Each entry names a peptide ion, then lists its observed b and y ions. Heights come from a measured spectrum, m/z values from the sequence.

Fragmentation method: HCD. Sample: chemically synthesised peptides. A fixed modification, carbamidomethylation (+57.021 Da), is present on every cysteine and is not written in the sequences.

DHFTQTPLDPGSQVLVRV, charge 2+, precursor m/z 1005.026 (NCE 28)
253.093,330 = b2
274.187,70 = y2
373.256,30 = y3
400.162,330 = b3
486.340,50 = y4
501.209,150 = b4
585.408,20 = y5
629.268,180 = b5
640.372,10 = y12(2+)
713.467,10 = y6
730.315,350 = b6
857.520,10 = y8
878.983,20 = y16(2+)
940.452,60 = b8
946.487,50 = b17(2+)
947.513,80 = y17(2+)
954.573,999 = y9
1055.479,340 = b9
1069.600,80 = y10
1279.737,450 = y12
1380.785,100 = y13
1508.843,20 = y14
1609.891,20 = y15

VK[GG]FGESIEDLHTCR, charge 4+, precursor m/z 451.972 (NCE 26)
175.119,30 = y1
273.655,10 = b4(2+)
287.132,120 = y4(2+)
335.150,40 = y2
338.177,40 = b5(2+)
342.214,80 = b2
343.674,240 = y5(2+)
348.503,60 = y8(3+)
377.513,20 = y9(3+)
381.693,20 = b6(2+)
401.187,160 = y6(2+)
436.197,220 = y3
465.709,999 = y7(2+)
488.558,40 = y12(3+)
489.282,40 = b3
522.251,390 = y8(2+)
544.256,30 = b13(3+)
546.303,90 = b4
565.767,599 = y9(2+)
569.270,60 = y13(3+)
573.256,200 = y4
630.288,80 = y10(2+)
658.799,140 = y11(2+)
675.346,140 = b5
686.340,70 = y5
732.333,80 = y12(2+)
762.378,180 = b6
801.367,90 = y6
875.462,10 = b7
930.410,120 = y7

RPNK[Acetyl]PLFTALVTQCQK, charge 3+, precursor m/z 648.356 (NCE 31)
147.113,340 = y1
269.658,270 = b4(2+)
318.185,80 = b5(2+)
374.727,80 = b6(2+)
435.202,270 = y3
448.261,80 = b7(2+)
498.785,440 = b8(2+)
534.303,330 = b9(2+)
538.310,370 = b4
563.261,260 = y4
590.846,70 = b10(2+)
664.308,999 = y5
748.446,539 = b6
763.377,759 = y6
876.461,480 = y7
895.515,100 = b7
947.498,200 = y8
996.562,90 = b8
1048.546,190 = y9
1067.600,450 = b9
1180.684,110 = b10
1195.614,80 = y10